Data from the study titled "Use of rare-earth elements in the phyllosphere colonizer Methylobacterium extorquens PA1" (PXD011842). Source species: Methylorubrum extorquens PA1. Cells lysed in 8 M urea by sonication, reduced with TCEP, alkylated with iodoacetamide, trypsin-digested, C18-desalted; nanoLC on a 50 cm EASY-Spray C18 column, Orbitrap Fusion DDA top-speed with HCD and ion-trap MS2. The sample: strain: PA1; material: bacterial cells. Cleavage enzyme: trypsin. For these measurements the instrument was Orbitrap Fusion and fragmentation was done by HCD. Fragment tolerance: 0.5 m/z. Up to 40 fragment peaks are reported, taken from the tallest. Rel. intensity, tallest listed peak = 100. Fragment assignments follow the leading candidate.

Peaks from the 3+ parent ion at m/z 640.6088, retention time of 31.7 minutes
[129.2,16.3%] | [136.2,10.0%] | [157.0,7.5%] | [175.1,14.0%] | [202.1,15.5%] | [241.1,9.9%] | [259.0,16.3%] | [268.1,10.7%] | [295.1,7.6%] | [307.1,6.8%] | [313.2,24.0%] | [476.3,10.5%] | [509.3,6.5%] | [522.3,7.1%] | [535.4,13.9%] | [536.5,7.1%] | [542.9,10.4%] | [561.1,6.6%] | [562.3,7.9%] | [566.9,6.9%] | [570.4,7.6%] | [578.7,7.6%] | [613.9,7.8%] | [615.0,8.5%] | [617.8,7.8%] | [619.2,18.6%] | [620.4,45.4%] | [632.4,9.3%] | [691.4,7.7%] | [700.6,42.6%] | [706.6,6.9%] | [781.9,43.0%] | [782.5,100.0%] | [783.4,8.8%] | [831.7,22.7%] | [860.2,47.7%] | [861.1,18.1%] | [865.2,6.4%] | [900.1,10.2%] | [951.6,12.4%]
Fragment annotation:
  175.1 y1
  535.4 y4
  268.1 y4^2
  620.4 y10^2
  700.6 y11^2
  781.9 y12^2
  831.7 y13^2
  860.2 y14^2
  202.1 b2
  259.0 b3
  157.0 y1-H2O
  313.2 y2-H2O
  632.4 y5-H2O
  691.4 y11-H2O^2
  241.1 b3-H2O
  136.2 imm(Y)
Assignment: SNGVYC(cam)TQC(cam)EADGFRR
ID confidence: 0.99
Other candidates: none
Modifications: carbamidomethylation on C6 and carbamidomethylation on C9; Molecular formula: C77H118N26O28S2; Theoretical neutral mass: 1918.8050 Da; Explained intensity: 52%; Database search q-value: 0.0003; Measured neutral mass: 1918.805 Da; Residues the ladder does not order: S1-N2, T7-D12, G13-R15